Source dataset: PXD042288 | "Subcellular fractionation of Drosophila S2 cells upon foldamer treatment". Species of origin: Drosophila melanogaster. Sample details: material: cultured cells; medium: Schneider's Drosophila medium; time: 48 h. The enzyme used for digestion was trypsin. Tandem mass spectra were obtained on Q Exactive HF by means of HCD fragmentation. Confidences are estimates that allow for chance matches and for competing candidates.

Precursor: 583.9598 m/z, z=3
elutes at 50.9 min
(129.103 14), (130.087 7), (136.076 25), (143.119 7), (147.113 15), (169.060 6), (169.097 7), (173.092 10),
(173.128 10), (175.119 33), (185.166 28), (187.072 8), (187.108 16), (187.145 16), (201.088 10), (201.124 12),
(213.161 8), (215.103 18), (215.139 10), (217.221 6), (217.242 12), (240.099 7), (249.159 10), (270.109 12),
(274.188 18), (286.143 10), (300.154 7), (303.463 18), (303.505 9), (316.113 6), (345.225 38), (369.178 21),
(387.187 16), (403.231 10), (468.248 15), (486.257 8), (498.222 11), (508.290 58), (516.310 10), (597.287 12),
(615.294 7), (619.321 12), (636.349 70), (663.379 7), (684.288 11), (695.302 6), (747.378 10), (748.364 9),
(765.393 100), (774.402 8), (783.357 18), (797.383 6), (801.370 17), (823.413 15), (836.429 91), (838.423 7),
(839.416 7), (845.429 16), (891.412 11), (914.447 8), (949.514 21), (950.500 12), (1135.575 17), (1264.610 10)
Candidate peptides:
- VDATVEGELAEQYAVR | 99%
Mods: none | Molecular formula: C75H120N20O28 | Calculated monoisotopic mass: 1748.8581 Da | Error: -0.3 ppm | Intensity explained: 69% | Bonds covered: 13 of 15 | Protein: Protein disulfide-isomerase (Pdi, P54399) | Location: 85-100 | Neutral mass: 1748.858 Da | Residues whose order the peaks leave open: V1-D2, G7-E8
Explained peaks: 136.076 immonium Y | 173.092 internal AT | 173.128 internal TV-CO | 175.119 y1 | 187.072 internal DA | 187.108 a2 | 201.088 internal AE | 201.124 internal TV | 215.103 b2 | 274.188 y2 | 286.143 b3 | 300.154 internal GEL | 316.113 internal EGE | 345.225 y3 | 369.178 b4-H2O | 387.187 b4 | 468.248 b5-H2O | 486.257 b5 | 508.290 y4 | 597.287 b6-H2O | 615.294 b6 | 619.321 y5-NH3 | 636.349 y5 | 747.378 y6-H2O | 748.364 y6-NH3 | 765.393 y6 | 783.357 b8-H2O | 801.370 b8 | 836.429 y7 | 914.447 b9 | 949.514 y8 | 1135.575 y10 | 1264.610 y11